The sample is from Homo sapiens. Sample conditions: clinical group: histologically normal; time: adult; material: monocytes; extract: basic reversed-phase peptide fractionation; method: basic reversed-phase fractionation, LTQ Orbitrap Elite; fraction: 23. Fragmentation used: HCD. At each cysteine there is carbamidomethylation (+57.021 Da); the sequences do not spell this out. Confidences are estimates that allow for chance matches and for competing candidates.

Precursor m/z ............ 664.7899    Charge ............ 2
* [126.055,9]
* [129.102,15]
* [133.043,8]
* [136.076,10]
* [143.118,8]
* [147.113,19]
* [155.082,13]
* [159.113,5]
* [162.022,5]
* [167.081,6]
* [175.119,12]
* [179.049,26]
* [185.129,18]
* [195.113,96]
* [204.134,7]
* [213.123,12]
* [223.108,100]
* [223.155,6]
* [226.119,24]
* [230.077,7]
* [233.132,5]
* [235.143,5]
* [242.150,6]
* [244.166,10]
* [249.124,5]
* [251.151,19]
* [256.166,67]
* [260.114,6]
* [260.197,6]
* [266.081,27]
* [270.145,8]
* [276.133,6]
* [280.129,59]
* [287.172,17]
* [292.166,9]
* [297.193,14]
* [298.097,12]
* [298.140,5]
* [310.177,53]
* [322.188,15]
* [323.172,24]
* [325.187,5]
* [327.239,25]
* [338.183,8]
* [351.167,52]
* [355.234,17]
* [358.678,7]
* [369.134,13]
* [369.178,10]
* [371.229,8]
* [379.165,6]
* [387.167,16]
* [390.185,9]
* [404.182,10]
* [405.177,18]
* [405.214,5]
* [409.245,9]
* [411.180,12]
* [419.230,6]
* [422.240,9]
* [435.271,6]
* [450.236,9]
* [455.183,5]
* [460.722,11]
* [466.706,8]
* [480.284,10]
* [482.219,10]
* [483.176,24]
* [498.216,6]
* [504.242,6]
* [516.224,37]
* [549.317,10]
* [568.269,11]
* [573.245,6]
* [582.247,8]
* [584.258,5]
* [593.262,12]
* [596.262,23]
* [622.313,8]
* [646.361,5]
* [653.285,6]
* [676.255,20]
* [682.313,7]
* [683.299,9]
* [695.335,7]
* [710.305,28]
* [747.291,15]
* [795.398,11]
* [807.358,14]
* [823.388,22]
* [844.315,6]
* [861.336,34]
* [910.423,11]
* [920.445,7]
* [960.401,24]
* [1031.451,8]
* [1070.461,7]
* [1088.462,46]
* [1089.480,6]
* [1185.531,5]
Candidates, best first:
#1 [+42.0106]-TPGAVNACHLSC, near certain
Calculated monoisotopic mass: 1327.5649 Da; Precursor error: +0.3 ppm; Backbone bonds with an ion: 11 of 11; Measured neutral mass: 1327.565 Da
Peak assignments: 179.049 (y1), 266.081 (y2), 379.165 (y3), 516.224 (y4), 676.255 (y5), 747.291 (y6), 861.336 (y7), 960.401 (y8), 1088.462 (y10), 593.262 (y11++), 298.140 (b3), 369.178 (b4), 498.216 (y4-H2O), 844.315 (y7-NH3), 1070.461 (y10-H2O), 584.258 (y11-H2O++), 223.108 (b2-H2O), 280.129 (b3-H2O), 351.167 (b4-H2O), 450.236 (b5-H2O), 466.706 (b9-H2O++), 213.123 (a2), 270.145 (a3), 226.119 (internal PGA), 325.187 (internal PGAV), 338.183 (internal HLS), 369.134 (internal ACH), 411.180 (internal CHL), 482.219 (internal ACHL), 483.176 (internal NACH), 133.043 (C(cam) immonium)